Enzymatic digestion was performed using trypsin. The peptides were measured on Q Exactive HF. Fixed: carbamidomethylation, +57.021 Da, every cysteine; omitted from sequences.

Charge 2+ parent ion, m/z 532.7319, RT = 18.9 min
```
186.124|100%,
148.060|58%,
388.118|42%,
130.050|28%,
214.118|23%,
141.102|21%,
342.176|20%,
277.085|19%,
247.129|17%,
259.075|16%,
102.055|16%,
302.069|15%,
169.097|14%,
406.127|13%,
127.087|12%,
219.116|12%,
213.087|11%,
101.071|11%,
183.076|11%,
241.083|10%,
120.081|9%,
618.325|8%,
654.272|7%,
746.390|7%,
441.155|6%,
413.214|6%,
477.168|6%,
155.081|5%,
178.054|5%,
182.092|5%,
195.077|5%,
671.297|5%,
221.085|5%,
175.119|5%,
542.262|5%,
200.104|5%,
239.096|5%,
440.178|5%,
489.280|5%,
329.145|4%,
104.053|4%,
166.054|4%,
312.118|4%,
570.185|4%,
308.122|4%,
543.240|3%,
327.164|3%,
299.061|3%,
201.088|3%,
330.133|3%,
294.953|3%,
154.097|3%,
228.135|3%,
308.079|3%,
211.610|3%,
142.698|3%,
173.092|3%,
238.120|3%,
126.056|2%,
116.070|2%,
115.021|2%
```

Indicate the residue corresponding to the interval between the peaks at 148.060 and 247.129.
The difference is 99.069, which corresponds to valine (V), residue mass 99.068.

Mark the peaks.
y1 = 148.060, y2 = 247.129, b2 = 214.118, b3 = 342.176, b4 = 413.214, b5 = 542.262, b6 = 671.297, y1-H2O = 130.050, b6-NH3 = 654.272, a2 = 186.124, internal AE-CO = 173.092, internal AE-H2O = 183.076, internal QA = 200.104, internal AE = 201.088, internal VQ = 228.135, internal EM[+15.9949]-H2O = 259.075, internal EM[+15.9949] = 277.085, internal QAE = 329.145, internal EEM[+15.9949]-H2O = 388.118, internal EEM[+15.9949] = 406.127, internal AEEM[+15.9949] = 477.168, immonium Q = 101.071, immonium E = 102.055, immonium M = 104.053

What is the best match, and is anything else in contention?
NVQAEEM[+15.9949]VE
Reliability: 99%

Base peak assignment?
m/z 186.124, ion a2, the first 2 residues (NV), charge 1+, minus CO.